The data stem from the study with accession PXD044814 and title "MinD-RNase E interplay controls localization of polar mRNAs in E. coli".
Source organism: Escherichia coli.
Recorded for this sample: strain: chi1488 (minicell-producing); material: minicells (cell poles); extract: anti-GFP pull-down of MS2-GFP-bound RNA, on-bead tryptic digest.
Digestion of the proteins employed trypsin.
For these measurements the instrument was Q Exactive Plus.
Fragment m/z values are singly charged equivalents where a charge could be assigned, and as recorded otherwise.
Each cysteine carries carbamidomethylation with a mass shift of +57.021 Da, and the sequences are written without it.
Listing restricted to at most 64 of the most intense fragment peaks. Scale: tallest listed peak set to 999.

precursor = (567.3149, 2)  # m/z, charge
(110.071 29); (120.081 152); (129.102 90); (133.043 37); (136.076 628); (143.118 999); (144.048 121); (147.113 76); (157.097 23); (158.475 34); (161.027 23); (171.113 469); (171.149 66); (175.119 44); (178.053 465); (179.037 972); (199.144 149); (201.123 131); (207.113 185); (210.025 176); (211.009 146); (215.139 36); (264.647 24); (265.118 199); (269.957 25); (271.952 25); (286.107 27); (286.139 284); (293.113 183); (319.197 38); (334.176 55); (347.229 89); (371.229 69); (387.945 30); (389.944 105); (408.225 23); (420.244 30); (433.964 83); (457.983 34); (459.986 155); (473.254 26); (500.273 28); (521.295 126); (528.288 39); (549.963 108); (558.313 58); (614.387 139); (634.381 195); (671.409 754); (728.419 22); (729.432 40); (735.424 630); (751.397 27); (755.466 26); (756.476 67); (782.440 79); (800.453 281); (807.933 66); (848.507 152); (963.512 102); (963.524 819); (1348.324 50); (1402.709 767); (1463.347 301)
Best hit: GIYEGPGISIK (99%)
PTMs: none
Backbone bonds with an ion: 6 of 10
Species: Escherichia coli
Measured neutral mass: 1132.615 Da
Stretches of unproven order: G1-I2, P6-I8, S9-I10
Ion assignments: 143.118 [a2], 671.409 [y7], 136.076 [imm(Y)], 171.113 [b2], 800.453 [y8], 614.387 [y6], 963.512 [y9], 129.102 [y1-H2O], 347.229 [y3], 782.440 [y8-H2O], 147.113 [y1], 371.229 [internal-GISI], 558.313 [parent-H2O²⁺], 334.176 [b3], 473.254 [y9-H2O²⁺]